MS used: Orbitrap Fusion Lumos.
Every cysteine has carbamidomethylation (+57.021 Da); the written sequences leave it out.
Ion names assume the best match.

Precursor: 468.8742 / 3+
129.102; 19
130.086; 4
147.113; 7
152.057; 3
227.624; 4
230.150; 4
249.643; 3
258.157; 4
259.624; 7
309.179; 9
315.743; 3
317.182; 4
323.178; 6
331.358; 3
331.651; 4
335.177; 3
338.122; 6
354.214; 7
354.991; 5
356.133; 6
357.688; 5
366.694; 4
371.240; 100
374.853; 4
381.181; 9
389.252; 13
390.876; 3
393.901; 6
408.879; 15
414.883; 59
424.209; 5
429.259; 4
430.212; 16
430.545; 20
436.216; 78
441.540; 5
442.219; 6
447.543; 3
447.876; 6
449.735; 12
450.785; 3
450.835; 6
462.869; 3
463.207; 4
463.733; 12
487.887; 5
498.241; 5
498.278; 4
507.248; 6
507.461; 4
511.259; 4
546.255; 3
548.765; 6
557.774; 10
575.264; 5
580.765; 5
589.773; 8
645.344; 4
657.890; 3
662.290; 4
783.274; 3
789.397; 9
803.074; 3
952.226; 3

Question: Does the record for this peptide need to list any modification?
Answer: Yes, namely phosphorylation on S5 and oxidation on M11.

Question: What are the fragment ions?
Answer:
y1 +K	147.113
y3 +SM(+15.99)	381.181
y4++ +H	259.624
y5 +G	575.264
y6 +S	662.290
y6++	331.651
b4	429.259
y1-H2O	129.102
y1-NH3	130.086
y2-CH4SO	230.150
y3-CH4SO	317.182
y4-CH4SO++	227.624
y5-CH4SO	511.259
y10-H3PO4++	546.255
b5-H3PO4	498.278
b5-H3PO4++	249.643
b6-H3PO4	645.344
b6-H3PO4++	323.178
b7-H3PO4++	366.694
b8-H3PO4	789.397
b9-H3PO4++	463.733
b10-H3PO4++	507.248
b11-H3PO4++	580.765
parent-H3PO4+++	436.216
parent-CH4SO+++	447.543
parent-H2O+++	462.869
parent-H2O+++ 13C	463.207

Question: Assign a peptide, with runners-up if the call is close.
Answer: SKRGS(+79.97)FSGHSM(+15.99)K (confidence 95%)